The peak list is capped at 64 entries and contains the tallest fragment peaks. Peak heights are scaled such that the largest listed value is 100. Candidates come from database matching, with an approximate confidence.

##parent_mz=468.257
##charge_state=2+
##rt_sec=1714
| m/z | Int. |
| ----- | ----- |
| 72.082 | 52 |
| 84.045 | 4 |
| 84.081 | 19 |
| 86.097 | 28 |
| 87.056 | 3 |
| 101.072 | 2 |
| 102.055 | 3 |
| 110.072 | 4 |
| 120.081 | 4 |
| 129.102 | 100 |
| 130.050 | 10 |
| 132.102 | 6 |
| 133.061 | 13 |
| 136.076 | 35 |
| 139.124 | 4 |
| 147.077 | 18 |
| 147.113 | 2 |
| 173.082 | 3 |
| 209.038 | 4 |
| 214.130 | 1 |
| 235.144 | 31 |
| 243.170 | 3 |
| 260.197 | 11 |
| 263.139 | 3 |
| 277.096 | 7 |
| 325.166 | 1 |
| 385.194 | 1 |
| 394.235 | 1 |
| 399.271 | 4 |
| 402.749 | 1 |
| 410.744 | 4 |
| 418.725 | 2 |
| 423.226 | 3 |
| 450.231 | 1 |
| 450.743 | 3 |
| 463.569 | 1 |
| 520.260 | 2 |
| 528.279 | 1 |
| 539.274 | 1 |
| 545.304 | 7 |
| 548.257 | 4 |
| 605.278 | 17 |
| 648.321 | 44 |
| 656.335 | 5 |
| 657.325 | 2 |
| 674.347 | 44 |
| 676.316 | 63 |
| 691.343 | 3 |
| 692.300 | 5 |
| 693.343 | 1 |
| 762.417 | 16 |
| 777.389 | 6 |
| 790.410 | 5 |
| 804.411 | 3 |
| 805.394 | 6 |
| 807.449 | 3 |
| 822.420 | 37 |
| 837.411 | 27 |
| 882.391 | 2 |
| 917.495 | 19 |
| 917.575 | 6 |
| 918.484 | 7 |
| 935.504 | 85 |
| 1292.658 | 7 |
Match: GRNGYGAKL - near certain, 99%
Modifications: none
Chemical formula: C40H66N14O12
Monoisotopic mass: 934.4985 Da
Bonds covered: 6 of 8
Order taken from the database: G1-R2, N3-G4
Peak assignments:
m/z 935.504: parent
m/z 676.316: b7
m/z 648.321: a7
m/z 136.076: immonium Y
m/z 86.097: immonium L/I
m/z 84.081: immonium K-NH3
m/z 605.278: b6
m/z 260.197: y2
m/z 132.102: y1
m/z 548.257: b5
m/z 804.411: b8
m/z 243.170: y2-NH3
m/z 87.056: immonium N
m/z 520.260: a5
m/z 214.130: b2
m/z 385.194: b4

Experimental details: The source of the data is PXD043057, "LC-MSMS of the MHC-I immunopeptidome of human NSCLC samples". The specimen is from Homo sapiens. Sample details: material: lung tumor tissue; clinical group: non-small cell lung carcinoma; extract: MHC class I immunoprecipitation (W6/32), eluted peptides. Which protease was used? None; the peptides were measured undigested. Data acquired on orbitrap.